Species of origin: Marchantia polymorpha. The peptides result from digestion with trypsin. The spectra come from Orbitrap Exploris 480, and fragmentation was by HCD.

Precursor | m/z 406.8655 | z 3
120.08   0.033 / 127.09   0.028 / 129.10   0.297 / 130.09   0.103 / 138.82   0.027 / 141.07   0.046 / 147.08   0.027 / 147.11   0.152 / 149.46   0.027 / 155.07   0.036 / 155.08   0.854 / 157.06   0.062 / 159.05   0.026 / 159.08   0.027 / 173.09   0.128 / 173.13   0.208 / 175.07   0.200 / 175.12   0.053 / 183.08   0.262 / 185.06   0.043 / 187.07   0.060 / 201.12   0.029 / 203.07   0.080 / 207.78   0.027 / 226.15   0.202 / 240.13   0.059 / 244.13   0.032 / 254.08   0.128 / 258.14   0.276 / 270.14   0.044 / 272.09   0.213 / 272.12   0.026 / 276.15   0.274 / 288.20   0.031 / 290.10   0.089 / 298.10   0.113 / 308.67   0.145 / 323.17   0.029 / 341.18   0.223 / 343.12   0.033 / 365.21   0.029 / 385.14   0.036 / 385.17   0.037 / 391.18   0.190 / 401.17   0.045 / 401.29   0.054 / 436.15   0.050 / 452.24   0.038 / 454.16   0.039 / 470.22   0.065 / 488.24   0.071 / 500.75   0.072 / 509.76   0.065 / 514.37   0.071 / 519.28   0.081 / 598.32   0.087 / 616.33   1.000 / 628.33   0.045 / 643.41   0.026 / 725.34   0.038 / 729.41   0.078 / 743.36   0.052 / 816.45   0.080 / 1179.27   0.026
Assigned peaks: {"y1-H2O": 129.10, "y1-NH3": 130.09, "int(SS-CO)": 147.08, "y1": 147.11, "int(SS-H2O)": 157.06, "int(AD-CO)": 159.08, "a2": 173.09, "int(SI-CO)": 173.13, "int(SS)": 175.07, "b2-H2O": 183.08, "int(DS-H2O)": 185.06, "int(AD)": 187.07, "int(SI)": 201.12, "int(DS)": 203.07, "int(PK)": 226.15, "int(KD)": 244.13, "y2-H2O": 258.14, "int(DSS-H2O)": 272.09, "y2": 276.15, "int(DSS)": 290.10, "b3-H2O": 298.10, "y5++": 308.67, "int(PKD)": 341.18, "y6++": 365.21, "b4-H2O": 385.14, "y3": 391.18, "y8++": 452.24, "int(PKDE)": 470.22, "y9-H2O++": 500.75, "y9++": 509.76, "y4": 519.28, "y5-H2O": 598.32, "y5": 616.33, "y6": 729.41, "y7": 816.45}
Suggested sequence: EADSSIPKDEK (confident)
Elemental formula: C50H83N13O22
Calculated mass: 1217.5776 Da
Matched intensity: 71%
Protein match: Uncharacterized protein (AXG93_4225s1010, A0A176WRP2)
Residues: 429-439
Protein's organism: Marchantia polymorpha
Measured neutral mass: 1217.575 Da
Order not shown by the fragments: E1-A2